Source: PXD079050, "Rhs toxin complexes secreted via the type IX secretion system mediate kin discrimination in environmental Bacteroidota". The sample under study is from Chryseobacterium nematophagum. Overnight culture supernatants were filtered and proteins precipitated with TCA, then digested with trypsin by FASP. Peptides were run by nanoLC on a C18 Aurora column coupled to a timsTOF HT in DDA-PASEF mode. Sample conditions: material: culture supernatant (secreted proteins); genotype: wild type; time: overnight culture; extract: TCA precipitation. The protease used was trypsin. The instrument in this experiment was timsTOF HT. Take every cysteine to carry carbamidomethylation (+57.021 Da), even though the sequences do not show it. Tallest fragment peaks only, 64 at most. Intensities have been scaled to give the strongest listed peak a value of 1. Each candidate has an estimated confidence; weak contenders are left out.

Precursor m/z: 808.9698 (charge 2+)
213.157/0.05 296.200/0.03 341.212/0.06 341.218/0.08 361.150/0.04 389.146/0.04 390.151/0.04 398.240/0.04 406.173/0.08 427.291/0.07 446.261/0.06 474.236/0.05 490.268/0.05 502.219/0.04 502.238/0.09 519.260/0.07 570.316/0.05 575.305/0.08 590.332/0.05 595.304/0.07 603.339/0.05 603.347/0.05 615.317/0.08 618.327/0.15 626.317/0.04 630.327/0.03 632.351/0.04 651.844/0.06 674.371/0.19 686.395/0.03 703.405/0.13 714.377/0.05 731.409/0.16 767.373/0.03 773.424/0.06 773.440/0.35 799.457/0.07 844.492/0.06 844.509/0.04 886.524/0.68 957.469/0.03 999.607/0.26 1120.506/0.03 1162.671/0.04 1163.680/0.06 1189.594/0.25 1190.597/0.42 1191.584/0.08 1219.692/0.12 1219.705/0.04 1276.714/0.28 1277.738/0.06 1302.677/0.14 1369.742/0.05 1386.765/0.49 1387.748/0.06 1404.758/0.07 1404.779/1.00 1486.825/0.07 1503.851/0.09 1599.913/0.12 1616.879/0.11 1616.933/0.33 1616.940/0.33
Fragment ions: y(13) = 1404.779 | y(8) = 886.524 | y(13)-H2O = 1386.765 | y(7) = 773.440 | precursor = 1616.933 | y(12) = 1276.714 | y(9) = 999.607 | y(6) = 674.371 | b(7) = 731.409 | b(6) = 618.327 | y(11) = 1219.692 | y(14) = 1503.851 | y(5) = 575.305 | int(QGGY) = 406.173 | b(3) = 341.218 | y(14)-NH3 = 1486.825 | b(8) = 844.492 | y(4) = 446.261 | y(13)-NH3 = 1387.748 | b(2) = 213.157 | b(7)-NH3 = 714.377 | a(6) = 590.332 | b(4) = 398.240 | y(10) = 1162.671
Sequence: LVQGGYIIVVEEIGK
Assignment confidence: 99%
Modifications: none
Matched intensity: 60%
Backbone bonds with an ion: 11 of 14
Protein: T9SS C-terminal target domain-containing protein (D1632_17435, A0A3M7L7U5)
Protein positions: 941-955
Precursor neutral mass: 1615.925 Da
Order not fixed by the main ion series: E12-K15